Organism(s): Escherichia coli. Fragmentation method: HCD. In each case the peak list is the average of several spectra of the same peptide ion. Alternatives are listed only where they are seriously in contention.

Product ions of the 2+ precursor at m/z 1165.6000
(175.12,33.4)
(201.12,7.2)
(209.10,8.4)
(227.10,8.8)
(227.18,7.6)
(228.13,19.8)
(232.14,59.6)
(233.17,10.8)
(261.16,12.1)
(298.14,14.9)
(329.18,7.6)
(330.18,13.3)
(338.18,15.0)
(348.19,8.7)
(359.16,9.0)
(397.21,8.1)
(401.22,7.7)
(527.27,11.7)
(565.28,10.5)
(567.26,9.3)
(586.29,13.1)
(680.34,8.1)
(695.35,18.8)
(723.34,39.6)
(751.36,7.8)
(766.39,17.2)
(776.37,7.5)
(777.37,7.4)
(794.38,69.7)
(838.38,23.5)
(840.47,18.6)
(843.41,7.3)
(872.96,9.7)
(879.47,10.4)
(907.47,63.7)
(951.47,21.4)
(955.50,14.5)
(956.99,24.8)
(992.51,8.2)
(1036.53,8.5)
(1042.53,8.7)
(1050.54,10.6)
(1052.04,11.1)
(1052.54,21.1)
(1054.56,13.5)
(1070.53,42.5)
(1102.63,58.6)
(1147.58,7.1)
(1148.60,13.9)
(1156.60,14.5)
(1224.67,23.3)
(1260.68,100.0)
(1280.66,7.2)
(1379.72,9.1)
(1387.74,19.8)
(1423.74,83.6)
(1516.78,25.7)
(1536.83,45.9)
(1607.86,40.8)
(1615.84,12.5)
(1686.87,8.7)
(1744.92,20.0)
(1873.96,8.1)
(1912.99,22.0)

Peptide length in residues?
The peptide is 20 residues long.

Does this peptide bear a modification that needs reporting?
No, none.

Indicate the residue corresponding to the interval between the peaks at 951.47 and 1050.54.
For a gap of 99.07, the match is valine (V), with residue mass 99.07.

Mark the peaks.
- y11, 1260.68
- y12, 1423.74
- b7, 794.38
- b8, 907.47
- y2, 232.14
- y13, 1536.83
- b9, 1070.53
- y14, 1607.86
- b6, 723.34
- y1, 175.12
- b16^2, 956.99
- y7, 838.38
- b16, 1912.99
- y8, 951.47
- y18^2 isotope, 1052.54
- y15, 1744.92
- b2, 228.13
- a6, 695.35
- a7, 766.39
- precursor-18^2, 1156.60
- b5, 586.29
- y18^2, 1052.04
- y9, 1050.54
- y5, 565.28
- a8, 879.47
- y15^2, 872.96
- b12, 1379.72
- internal TQE, 359.16
- a9, 1042.53
- internal AIY, 348.19
- internal HA, 209.10
- y16, 1873.96
- y6, 751.36
- b3, 329.18
- b7-18, 776.37
- b7-18 isotope, 777.37
- internal IS, 201.12
- b11, 1280.66

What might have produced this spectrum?
* VQTQEHAIYPLVISWFADGR (99%)

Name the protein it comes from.
Phosphoribosylglycinamide formyltransferase (purN, P08179), residues 169 to 188.